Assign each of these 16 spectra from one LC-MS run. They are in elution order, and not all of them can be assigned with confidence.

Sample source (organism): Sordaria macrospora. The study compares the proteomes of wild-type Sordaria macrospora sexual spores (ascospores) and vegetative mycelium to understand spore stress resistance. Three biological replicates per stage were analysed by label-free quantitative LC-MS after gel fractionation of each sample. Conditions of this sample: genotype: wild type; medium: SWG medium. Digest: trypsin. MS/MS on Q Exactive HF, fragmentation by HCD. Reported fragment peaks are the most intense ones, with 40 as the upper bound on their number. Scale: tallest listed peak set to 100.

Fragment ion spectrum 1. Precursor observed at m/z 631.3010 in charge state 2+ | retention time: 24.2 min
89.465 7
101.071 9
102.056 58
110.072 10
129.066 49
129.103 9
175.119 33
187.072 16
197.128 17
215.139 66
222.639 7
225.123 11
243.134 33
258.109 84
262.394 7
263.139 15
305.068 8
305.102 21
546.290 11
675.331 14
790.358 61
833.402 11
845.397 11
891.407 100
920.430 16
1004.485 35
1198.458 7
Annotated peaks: 175.119 is y1 | 546.290 is y4 | 675.331 is y5 | 790.358 is y6 | 891.407 is y7 | 1004.485 is y8 | 129.066 is b2 | 258.109 is b3 | 101.071 is a2 | 187.072 is internal-GE | 197.128 is internal-LT-H2O | 215.139 is internal-LT | 225.123 is internal-EL-H2O | 243.134 is internal-EL | 102.056 is Imm-E
ID: AGELTS[+27.9949]EELER, strong

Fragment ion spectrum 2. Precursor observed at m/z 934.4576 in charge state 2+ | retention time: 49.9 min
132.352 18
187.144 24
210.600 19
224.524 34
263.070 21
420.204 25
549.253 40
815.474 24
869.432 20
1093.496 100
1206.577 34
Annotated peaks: 420.204 is y4 | 549.253 is y5 | 1093.496 is y11 | 1206.577 is y12 | 187.144 is a2 | 263.070 is internal-DM[+15.9949]
ID: LTLDM[+15.9949]AIGESSAIESADK as its M+1 isotope, weak

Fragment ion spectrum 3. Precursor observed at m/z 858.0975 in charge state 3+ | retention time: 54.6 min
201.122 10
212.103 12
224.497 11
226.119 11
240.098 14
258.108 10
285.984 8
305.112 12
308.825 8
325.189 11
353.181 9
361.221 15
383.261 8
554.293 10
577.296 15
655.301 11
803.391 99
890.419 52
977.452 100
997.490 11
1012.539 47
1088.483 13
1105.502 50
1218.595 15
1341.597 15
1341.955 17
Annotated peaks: 361.221 is y3 | 577.296 is y5 | 803.391 is y7 | 890.419 is y8 | 977.452 is y9 | 1105.502 is y10 | 1218.595 is y11 | 554.293 is b7 | 997.490 is b11 | 1088.483 is y10-NH3 | 212.103 is b3-H2O | 226.119 is internal-PAG | 240.098 is internal-EQ-H2O | 258.108 is internal-EQ | 325.189 is internal-PAGV
ID: GTAPAGVSQDLVEQLQSSPETDVSR as its M+1 isotope, strong

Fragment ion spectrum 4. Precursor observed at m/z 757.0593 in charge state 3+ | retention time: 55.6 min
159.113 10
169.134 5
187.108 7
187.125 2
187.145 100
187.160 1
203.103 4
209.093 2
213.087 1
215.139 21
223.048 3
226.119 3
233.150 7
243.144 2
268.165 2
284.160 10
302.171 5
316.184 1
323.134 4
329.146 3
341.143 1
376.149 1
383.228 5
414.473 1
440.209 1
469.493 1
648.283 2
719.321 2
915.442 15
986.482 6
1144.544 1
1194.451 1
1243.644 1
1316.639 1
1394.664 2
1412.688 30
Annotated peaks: 233.150 is y2 | 648.283 is y5 | 719.321 is y6 | 915.442 is y8 | 986.482 is y9 | 1412.688 is y13 | 215.139 is b2 | 302.171 is b3 | 316.184 is y3-H2O | 1394.664 is y13-H2O | 284.160 is b3-H2O | 383.228 is b4-H2O | 187.145 is a2 | 159.113 is internal-SV-CO | 187.108 is internal-SV | 203.103 is internal-TT | 243.144 is internal-NK | 268.165 is internal-VAP | 329.146 is internal-VDN
ID: TISVVDNKPETVAPVAYETTI + a sodium ion in place of a proton (+21.982 Da) (site open), weak

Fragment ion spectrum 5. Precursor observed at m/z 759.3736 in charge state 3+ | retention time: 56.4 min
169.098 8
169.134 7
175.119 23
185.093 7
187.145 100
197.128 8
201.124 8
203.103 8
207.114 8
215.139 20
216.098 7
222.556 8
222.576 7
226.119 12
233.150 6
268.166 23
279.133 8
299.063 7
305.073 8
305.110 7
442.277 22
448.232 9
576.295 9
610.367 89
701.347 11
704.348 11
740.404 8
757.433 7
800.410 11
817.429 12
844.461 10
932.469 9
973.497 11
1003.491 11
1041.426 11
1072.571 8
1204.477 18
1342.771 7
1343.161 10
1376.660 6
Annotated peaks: 175.119 is y1 | 442.277 is y4 | 610.367 is y6 | 757.433 is y7 | 844.461 is y8 | 973.497 is y9 | 1072.571 is y10 | 169.098 is b2 | 1041.426 is b10 | 1204.477 is b11 | 740.404 is y7-NH3 | 226.119 is internal-APG | 268.166 is internal-PGL
ID: APPNDNPN[+0.9840]GYYVESFPAPGLR, weak; alternatively APPNDN[+0.9840]PNGYYVESFPAPGLR, very weak; alternatively APPN[+0.9840]DNPNGYYVESFPAPGLR, very weak; alternatively APPNDNPNGYYVESFPAPGLR as its M+1 isotope, very weak

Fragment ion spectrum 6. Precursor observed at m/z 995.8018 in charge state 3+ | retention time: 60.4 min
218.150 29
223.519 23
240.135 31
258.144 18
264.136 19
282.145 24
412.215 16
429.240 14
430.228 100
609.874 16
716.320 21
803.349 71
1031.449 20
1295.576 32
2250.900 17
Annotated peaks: 218.150 is y2 | 430.228 is y4 | 716.320 is y7 | 803.349 is y8 | 1031.449 is y10 | 1295.576 is y12 | 258.144 is b3 | 412.215 is y4-H2O | 240.135 is b3-H2O
ID: GTVIFEQESESAPTTITYDISGNDPN[+0.9840]AK, strong

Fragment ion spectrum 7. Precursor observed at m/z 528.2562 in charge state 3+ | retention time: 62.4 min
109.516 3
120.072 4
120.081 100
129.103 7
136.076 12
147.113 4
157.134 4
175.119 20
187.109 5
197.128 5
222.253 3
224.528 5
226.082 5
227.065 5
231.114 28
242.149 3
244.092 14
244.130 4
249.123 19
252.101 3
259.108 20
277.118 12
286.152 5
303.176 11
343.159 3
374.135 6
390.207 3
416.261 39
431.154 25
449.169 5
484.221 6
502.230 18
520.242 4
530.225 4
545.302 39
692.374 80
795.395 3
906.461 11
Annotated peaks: 175.119 is y1 | 303.176 is y2 | 416.261 is y3 | 545.302 is y4 | 692.374 is y5 | 906.461 is y7 | 277.118 is b2 | 449.169 is b4 | 286.152 is y2-NH3 | 259.108 is b2-H2O | 374.135 is b3-H2O | 431.154 is b4-H2O | 530.225 is b5-H2O | 249.123 is a2 | 242.149 is internal-LQ | 244.092 is internal-QD | 343.159 is internal-VQD | 120.081 is Imm-F
ID: EFDGVQDVFELQR as its M+1 isotope, strong

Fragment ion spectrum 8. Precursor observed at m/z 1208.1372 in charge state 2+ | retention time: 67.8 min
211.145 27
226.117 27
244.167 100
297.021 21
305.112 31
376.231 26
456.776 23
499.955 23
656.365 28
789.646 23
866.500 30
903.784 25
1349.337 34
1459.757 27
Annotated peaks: 244.167 is y2 | 656.365 is y6 | 866.500 is y8 | 211.145 is b2 | 226.117 is internal-PQ
ID: IPQFNQQVLYDTTPLPDSIPK as its M+1 isotope, strong

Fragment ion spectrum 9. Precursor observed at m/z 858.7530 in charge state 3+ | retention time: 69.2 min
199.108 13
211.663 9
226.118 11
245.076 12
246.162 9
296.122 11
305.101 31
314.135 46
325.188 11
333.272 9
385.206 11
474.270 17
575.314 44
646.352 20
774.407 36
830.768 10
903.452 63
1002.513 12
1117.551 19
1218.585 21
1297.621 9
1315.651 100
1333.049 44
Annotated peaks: 474.270 is y4 | 575.314 is y5 | 646.352 is y6 | 774.407 is y7 | 903.452 is y8 | 1002.513 is y9 | 1117.551 is y10 | 1218.585 is y11 | 1315.651 is y12 | 245.076 is b2 | 1297.621 is y12-H2O | 199.108 is internal-PT | 226.118 is internal-PGA | 296.122 is internal-PTD-H2O | 314.135 is internal-PTD | 325.188 is internal-PGAV
ID: EDLFGPGAVDGTVPTDVEQATGLER as its M+1 isotope, strong

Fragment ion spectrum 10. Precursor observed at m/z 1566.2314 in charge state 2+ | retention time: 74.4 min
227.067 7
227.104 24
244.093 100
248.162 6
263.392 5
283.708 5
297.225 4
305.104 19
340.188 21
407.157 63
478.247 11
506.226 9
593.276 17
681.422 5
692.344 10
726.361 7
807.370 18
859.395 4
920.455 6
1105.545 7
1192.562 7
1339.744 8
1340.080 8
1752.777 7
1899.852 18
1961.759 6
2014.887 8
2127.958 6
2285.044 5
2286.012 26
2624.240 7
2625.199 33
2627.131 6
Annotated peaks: 248.162 is y2 | 478.247 is y4 | 593.276 is y5 | 692.344 is y6 | 807.370 is y7 | 920.455 is y8 | 1105.545 is y10 | 1192.562 is y11 | 1752.777 is y16 | 1899.852 is y17 | 2014.887 is y18 | 2127.958 is y19 | 2286.012 is y21 | 2625.199 is y24 | 244.093 is b2 | 407.157 is b3 | 506.226 is b4 | 227.067 is b2-NH3 | 227.104 is internal-PE | 340.188 is internal-PEI
ID: DQYVPEISALDFTQN[+0.9840]SESGQLDVDTETK as its M+1 isotope, moderate; alternatively DQYVPEISALDFTQ[+0.9840]NSESGQLDVDTETK as its M+1 isotope, very weak

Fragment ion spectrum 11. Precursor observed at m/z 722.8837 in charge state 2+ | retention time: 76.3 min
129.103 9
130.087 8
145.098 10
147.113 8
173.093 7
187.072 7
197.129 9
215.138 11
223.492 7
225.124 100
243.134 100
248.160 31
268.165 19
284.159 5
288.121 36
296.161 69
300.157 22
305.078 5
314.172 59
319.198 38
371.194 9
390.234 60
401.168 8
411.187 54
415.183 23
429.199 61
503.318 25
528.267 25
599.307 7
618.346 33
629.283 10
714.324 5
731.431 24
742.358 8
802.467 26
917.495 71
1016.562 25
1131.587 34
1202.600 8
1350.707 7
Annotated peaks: 147.113 is y1 | 248.160 is y2 | 319.198 is y3 | 390.234 is y4 | 503.318 is y5 | 618.346 is y6 | 731.431 is y7 | 802.467 is y8 | 917.495 is y9 | 1016.562 is y10 | 1131.587 is y11 | 243.134 is b2 | 314.172 is b3 | 429.199 is b4 | 528.267 is b5 | 714.324 is b7 | 129.103 is y1-H2O | 130.087 is y1-NH3 | 225.124 is b2-H2O | 296.161 is b3-H2O | 411.187 is b4-H2O | 215.138 is a2 | 145.098 is internal-TA-CO | 173.093 is internal-TA | 187.072 is internal-AD | 288.121 is internal-TAD | 300.157 is internal-DAL | 371.194 is internal-DIAA | 401.168 is internal-ADVD | 415.183 is internal-DALD
ID: [+27.9949]-LTADVDALDIAATK, strong

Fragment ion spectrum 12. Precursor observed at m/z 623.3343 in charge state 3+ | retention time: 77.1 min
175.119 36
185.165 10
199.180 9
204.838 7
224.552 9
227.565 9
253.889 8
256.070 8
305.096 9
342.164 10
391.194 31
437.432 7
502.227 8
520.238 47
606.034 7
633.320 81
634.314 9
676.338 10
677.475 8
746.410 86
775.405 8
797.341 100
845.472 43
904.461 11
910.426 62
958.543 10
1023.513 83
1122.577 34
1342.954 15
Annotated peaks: 175.119 is y1 | 391.194 is y3 | 520.238 is y4 | 633.320 is y5 | 746.410 is y6 | 845.472 is y7 | 797.341 is b7 | 910.426 is b8 | 1023.513 is b9 | 1122.577 is b10 | 502.227 is y4-H2O
ID: [+27.9949]-GPVREDDILVLLESER, strong

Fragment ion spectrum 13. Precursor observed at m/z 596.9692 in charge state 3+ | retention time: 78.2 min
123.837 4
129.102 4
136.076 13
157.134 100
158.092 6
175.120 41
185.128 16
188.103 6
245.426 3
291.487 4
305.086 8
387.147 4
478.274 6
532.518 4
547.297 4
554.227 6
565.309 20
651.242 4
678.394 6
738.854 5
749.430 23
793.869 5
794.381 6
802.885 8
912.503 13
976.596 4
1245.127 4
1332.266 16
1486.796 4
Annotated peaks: 175.120 is y1 | 478.274 is y4 | 565.309 is y5 | 678.394 is y6 | 749.430 is y7 | 912.503 is y8 | 738.854 is y13^2 | 802.885 is y14^2 | 185.128 is b2 | 651.242 is b6 | 158.092 is y1-NH3 | 547.297 is y5-H2O | 794.381 is y14-NH3^2 | 157.134 is a2 | 136.076 is Imm-Y
ID: AIQGENIIYALSGFVR plus a calcium ion in place of two protons (+37.947 Da), site not determined, strong

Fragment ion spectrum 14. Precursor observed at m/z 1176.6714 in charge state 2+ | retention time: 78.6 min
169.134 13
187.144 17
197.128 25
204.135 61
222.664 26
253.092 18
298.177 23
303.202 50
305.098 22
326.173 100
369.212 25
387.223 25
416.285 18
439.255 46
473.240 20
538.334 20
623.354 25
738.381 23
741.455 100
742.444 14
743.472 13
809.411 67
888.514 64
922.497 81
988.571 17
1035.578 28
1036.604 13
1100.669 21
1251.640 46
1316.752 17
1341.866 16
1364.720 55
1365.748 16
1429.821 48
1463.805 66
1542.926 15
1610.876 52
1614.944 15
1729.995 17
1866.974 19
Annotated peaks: 204.135 is y2 | 303.202 is y3 | 416.285 is y4 | 741.455 is y7 | 888.514 is y8 | 1100.669 is y10 | 1316.752 is y12 | 1429.821 is y13 | 1542.926 is y14 | 387.223 is b4 | 623.354 is b6 | 738.381 is b7 | 809.411 is b8 | 922.497 is b9 | 1035.578 is b10 | 1251.640 is b12 | 1364.720 is b13 | 1463.805 is b14 | 1610.876 is b15 | 197.128 is b2-H2O | 298.177 is b3-H2O | 369.212 is b4-H2O | 187.144 is a2 | 253.092 is internal-HD | 326.173 is internal-PVE | 439.255 is internal-PVEI | 473.240 is internal-FPVE
ID: TLTAVHDAILTDLVFPVEIVGK as its M+1 isotope, very strong

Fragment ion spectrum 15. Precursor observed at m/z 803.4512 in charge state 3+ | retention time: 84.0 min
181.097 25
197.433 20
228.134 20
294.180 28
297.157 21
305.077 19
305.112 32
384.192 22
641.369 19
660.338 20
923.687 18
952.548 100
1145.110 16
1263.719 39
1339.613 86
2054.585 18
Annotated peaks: 294.180 is y2 | 641.369 is y5 | 952.548 is y8 | 1263.719 is y11 | 297.157 is internal-PAQ | 660.338 is internal-PAQSLY
ID: GSLNLPAQSLYPTLPTIYAIFK as its M+1 isotope, weak

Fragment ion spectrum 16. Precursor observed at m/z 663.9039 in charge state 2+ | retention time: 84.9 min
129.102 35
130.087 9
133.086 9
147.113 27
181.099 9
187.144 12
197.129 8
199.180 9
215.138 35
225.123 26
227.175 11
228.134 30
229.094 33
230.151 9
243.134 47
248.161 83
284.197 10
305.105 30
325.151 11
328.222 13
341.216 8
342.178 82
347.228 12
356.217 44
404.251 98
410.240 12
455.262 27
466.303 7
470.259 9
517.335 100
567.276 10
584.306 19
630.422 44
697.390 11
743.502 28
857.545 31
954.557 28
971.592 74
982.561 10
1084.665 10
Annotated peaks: 147.113 is y1 | 248.161 is y2 | 347.228 is y3 | 404.251 is y4 | 517.335 is y5 | 630.422 is y6 | 743.502 is y7 | 857.545 is y8 | 971.592 is y9 | 1084.665 is y10 | 243.134 is b2 | 356.217 is b3 | 470.259 is b4 | 584.306 is b5 | 697.390 is b6 | 129.102 is y1-H2O | 130.087 is y1-NH3 | 230.151 is y2-H2O | 954.557 is y9-NH3 | 225.123 is b2-H2O | 567.276 is b5-NH3 | 215.138 is a2 | 328.222 is a3 | 199.180 is internal-LI-CO | 227.175 is internal-LI | 228.134 is internal-IN | 229.094 is internal-NN | 284.197 is internal-IIG | 341.216 is internal-LIN | 342.178 is internal-INN | 455.262 is internal-LINN
ID: [+27.9949]-TLINNLIIGVTK, strong